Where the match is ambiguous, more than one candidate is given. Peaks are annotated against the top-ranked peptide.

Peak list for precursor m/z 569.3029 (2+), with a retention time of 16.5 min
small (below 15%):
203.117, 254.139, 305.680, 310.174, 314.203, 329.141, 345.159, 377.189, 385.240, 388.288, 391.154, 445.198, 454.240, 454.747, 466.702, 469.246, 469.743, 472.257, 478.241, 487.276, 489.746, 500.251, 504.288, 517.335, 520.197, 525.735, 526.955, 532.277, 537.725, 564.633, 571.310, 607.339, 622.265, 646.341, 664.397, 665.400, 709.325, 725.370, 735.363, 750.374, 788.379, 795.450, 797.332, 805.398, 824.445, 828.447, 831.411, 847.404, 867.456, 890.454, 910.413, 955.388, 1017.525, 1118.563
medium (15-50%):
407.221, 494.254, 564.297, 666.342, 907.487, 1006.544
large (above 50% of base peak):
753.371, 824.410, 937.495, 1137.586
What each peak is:
310.174,y2
314.203,b3
377.189,y7 2+
385.240,b4
407.221,y3
469.246,y9 2+
494.254,y4
666.342,y6
735.363,y7-H2O
753.371,y7
824.410,y8
828.447,b9
937.495,y9
Peptide candidates:
- TVIASTASPYK, near certain, 99%
Modified residues: none
Error: -14.5 ppm
Cleavages seen: 7 of 10
Observed mass: 1136.591 Da

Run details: Peptides were generated by digestion with trypsin.